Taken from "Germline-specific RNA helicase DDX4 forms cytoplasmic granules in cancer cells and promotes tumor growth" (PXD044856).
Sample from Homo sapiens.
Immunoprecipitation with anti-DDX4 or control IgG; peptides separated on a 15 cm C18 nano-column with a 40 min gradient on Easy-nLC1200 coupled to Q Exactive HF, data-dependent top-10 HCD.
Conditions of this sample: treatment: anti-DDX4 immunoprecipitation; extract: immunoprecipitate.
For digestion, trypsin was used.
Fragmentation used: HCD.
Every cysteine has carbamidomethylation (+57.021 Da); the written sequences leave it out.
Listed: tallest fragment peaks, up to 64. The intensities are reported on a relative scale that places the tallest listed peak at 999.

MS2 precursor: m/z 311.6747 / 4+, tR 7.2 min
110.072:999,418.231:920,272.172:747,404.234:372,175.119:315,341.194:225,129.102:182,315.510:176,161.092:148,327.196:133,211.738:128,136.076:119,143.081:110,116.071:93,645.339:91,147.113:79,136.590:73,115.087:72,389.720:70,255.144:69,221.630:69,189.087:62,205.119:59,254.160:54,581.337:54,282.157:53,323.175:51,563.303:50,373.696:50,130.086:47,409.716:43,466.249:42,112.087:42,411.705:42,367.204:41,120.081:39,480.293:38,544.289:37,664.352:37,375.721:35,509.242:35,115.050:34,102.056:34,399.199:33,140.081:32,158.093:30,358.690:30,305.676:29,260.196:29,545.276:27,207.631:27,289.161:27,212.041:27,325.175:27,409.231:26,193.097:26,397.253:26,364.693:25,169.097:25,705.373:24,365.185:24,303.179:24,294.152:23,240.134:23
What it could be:
  RERPAAPGHPR - 99%
PTMs: none
Formula: C52H86N22O14
Monoisotopic mass: 1242.6694 Da
Protein's organism: Homo sapiens
Residues the ladder does not order: E2-R3
Explained peaks:
110.072:999 "immonium H",418.231:920 "b8++",272.172:747 "y2+",404.234:372 "?",175.119:315 "y1+",341.194:225 "b6++",129.102:182 "?",315.510:176 "?",161.092:148 "?",327.196:133 "?",211.738:128 "?",136.076:119 "?",143.081:110 "AA internal",116.071:93 "?",645.339:91 "?",147.113:79 "?",136.590:73 "y2++",115.087:72 "AA-CO internal",389.720:70 "b7++",255.144:69 "y2-NH3+",221.630:69 "b3++",189.087:62 "?",205.119:59 "y3++",254.160:54 "y2-H2O+",581.337:54 "?",282.157:53 "y5++",323.175:51 "?",563.303:50 "y5+",373.696:50 "?",130.086:47 "?",409.716:43 "b8-NH3++",466.249:42 "y4+",112.087:42 "immonium R-NH3",411.705:42 "?",367.204:41 "?",120.081:39 "?",480.293:38 "?",544.289:37 "y10++",664.352:37 "b6-NH3+",375.721:35 "?",509.242:35 "?",115.050:34 "?",102.056:34 "immonium E",399.199:33 "?",140.081:32 "?",158.093:30 "y1-NH3+",358.690:30 "?",305.676:29 "b5++",260.196:29 "?",545.276:27 "?",207.631:27 "?",289.161:27 "?",212.041:27 "?",325.175:27 "?",409.231:26 "y3+",193.097:26 "?",397.253:26 "?",364.693:25 "?",169.097:25 "PA internal",705.373:24 "y7+",365.185:24 "?",303.179:24 "?",294.152:23 "?",240.134:23 "PAA internal"